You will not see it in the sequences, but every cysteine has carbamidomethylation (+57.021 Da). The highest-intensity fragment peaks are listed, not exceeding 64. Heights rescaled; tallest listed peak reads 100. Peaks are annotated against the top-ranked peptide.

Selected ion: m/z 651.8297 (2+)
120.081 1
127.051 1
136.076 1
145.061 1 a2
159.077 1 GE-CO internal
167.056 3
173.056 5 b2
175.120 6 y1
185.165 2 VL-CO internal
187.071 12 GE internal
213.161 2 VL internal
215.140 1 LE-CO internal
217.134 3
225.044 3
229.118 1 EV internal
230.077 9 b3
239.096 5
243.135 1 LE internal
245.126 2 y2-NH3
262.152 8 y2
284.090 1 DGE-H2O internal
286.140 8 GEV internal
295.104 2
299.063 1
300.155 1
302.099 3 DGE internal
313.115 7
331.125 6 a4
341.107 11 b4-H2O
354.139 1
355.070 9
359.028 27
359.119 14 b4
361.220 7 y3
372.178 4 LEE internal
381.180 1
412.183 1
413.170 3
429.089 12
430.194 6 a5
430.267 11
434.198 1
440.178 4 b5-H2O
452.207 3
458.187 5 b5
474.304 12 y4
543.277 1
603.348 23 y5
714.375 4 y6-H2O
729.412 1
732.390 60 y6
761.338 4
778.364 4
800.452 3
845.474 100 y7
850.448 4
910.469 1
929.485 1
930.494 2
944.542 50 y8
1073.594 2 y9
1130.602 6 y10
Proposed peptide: GDGEVLEEIVSR
ID confidence: near certain, 99%
Modified residues: none
Monoisotopic mass: 1301.6463 Da
Measured neutral mass: 1301.645 Da
Residues the ladder does not order: G1-D2

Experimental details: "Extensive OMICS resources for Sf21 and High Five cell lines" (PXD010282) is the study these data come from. The study's record names Spodoptera frugiperda and Trichoplusia ni. Conditions of this sample: strain: High Five; material: cells; extract: tryptic peptides, high pH reversed-phase prefractionated; method: MaxQuant Andromeda peak list, HCD FTMS. Peptides were generated by digestion with trypsin. Fragments with a clear isotope pattern were recalculated as singly charged ions.